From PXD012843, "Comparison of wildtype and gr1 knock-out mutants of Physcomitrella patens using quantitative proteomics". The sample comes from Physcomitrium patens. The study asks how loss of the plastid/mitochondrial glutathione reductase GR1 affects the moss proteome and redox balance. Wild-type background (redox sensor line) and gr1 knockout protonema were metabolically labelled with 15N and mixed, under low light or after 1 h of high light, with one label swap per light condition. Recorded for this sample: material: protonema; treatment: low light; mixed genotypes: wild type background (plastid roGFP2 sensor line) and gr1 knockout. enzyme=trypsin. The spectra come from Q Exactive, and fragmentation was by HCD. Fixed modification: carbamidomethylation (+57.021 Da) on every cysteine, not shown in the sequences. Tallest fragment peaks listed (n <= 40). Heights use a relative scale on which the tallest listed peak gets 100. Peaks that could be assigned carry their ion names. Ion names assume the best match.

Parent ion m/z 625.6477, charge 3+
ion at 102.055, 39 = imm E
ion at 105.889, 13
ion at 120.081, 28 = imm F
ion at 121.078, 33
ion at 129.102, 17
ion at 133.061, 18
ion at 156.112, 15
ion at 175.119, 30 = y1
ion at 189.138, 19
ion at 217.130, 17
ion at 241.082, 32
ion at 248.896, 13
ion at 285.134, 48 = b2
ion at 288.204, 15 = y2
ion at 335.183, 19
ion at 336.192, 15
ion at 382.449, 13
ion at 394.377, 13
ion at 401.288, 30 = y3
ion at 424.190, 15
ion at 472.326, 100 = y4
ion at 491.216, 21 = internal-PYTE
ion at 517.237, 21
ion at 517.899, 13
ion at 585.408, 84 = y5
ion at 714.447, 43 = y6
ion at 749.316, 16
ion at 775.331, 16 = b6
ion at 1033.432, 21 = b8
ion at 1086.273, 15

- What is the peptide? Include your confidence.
  FHPYTEEEQEIAILR (near certain)

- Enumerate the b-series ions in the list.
  b2, b6 and b8.

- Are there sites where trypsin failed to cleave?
  None.